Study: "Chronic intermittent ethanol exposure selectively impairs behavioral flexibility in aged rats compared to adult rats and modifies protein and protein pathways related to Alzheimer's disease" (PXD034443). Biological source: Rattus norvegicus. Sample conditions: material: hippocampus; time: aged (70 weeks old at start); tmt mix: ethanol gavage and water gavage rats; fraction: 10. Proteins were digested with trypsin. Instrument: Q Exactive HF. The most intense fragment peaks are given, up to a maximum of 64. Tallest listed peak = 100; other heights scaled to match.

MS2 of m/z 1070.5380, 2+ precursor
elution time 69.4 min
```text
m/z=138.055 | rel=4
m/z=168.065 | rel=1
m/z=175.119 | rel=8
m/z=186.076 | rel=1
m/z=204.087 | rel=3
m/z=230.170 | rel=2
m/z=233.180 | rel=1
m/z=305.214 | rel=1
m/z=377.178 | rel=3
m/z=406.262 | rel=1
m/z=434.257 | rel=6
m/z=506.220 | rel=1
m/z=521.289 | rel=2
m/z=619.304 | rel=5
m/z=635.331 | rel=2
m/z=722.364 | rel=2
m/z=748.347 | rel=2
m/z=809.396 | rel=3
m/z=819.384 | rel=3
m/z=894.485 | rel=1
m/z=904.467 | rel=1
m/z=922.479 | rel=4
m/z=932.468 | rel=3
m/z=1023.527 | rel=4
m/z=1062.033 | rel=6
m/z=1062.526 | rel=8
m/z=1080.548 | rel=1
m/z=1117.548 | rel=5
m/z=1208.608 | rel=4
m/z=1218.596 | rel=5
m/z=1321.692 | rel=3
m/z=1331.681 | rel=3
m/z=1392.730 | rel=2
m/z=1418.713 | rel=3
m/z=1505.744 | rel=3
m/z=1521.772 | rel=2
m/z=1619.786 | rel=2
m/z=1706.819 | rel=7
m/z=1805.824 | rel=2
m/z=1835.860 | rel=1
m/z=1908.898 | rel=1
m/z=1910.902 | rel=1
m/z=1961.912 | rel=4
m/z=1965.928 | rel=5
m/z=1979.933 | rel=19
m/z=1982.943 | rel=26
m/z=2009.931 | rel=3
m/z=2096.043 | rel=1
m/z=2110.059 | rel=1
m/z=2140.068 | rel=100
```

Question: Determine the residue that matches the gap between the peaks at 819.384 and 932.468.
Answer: gap=113.084; residue=leucine or isoleucine (L/I); residue mass=113.084

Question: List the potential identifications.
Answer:
- [TMTpro]-ESNSSLTGQLAELESDR | 99%

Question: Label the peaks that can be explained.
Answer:
- y1, 175.119
- cleaved tag, 305.214
- y3, 377.178
- a1, 406.262
- b1, 434.257
- y4, 506.220
- b2, 521.289
- y5, 619.304
- b3, 635.331
- b4, 722.364
- y6, 748.347
- b5, 809.396
- y7, 819.384
- a6, 894.485
- b6-H2O, 904.467
- b6, 922.479
- y8, 932.468
- b7, 1023.527
- parent-NH3 2+, 1062.033
- parent-NH3 2+ isotope, 1062.526
- b8, 1080.548
- y10, 1117.548
- b9, 1208.608
- y11, 1218.596
- b10, 1321.692
- y12, 1331.681
- b11, 1392.730
- y13, 1418.713
- y14, 1505.744
- b12, 1521.772
- y15, 1619.786
- y16, 1706.819
- parent, 2140.068